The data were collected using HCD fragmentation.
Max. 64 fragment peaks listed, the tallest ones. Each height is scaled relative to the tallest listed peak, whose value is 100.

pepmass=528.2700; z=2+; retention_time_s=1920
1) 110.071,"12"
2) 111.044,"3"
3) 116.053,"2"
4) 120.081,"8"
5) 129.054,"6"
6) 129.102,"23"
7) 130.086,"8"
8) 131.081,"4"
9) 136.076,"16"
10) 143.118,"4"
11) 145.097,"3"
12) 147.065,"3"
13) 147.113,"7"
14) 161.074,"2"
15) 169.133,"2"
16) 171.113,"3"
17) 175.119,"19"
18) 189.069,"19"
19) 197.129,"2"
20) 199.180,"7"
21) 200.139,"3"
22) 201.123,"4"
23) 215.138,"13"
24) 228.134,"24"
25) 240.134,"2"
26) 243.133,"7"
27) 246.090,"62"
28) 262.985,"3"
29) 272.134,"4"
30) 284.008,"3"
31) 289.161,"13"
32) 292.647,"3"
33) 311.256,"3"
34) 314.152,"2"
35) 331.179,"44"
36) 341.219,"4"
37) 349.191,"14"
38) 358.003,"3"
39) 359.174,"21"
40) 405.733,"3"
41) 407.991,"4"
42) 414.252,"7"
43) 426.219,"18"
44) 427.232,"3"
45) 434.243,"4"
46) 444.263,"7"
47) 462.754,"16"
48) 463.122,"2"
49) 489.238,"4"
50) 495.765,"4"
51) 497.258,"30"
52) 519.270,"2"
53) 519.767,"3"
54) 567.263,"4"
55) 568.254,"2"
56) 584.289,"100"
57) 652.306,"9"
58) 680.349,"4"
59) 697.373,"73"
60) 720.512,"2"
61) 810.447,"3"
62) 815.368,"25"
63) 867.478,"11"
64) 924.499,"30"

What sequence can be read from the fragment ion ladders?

The precursor at m/z 528.2700, charge 2+, has a neutral mass of 1054.525 Da.

Beginning at water plus a proton (19.018), read the y ions from the C-terminus:
y1 175.119: +156.101 = R
y2 289.161: +114.042 = N
y3 426.219: +137.058 = H
y4 497.258: +71.039 = A
y5 584.289: +87.031 = S
y6 697.373: +113.084 = L/I
y8 867.478: +170.105 = a mass that would fit A + V, or G + L/I
y9 924.499: +57.021 = G
Whole peptide (MH+) minus the last y ion: 131.03 = M

Take a proton (1.007) as the start and read the b series from the N-terminus:
b2 189.069: +188.062 = a mass that would fit G + M, or S + T
b3 246.090: +57.021 = G
b4 359.174: +113.084 = L/I

The matching sequence is MGGLLSAHNR, which has a calculated mass of 1054.534 Da. The ladders do not distinguish L from I.

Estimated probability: 90%
Annotated peaks: 110.071 -> Imm-H, 143.118 -> int(GL-CO), 161.074 -> a2, 171.113 -> int(GL), 175.119 -> y1, 189.069 -> b2, 201.123 -> int(LS), 228.134 -> int(GGL), 246.090 -> b3, 272.134 -> y2-NH3, 289.161 -> y2, 292.647 -> y5++, 331.179 -> a4, 341.219 -> int(GGLL), 349.191 -> y6++, 359.174 -> b4, 405.733 -> y7++, 426.219 -> y3, 434.243 -> y8++, 462.754 -> y9++, 497.258 -> y4, 519.270 -> precursor-H2O++, 567.263 -> y5-NH3, 584.289 -> y5, 680.349 -> y6-NH3, 697.373 -> y6, 867.478 -> y8, 924.499 -> y9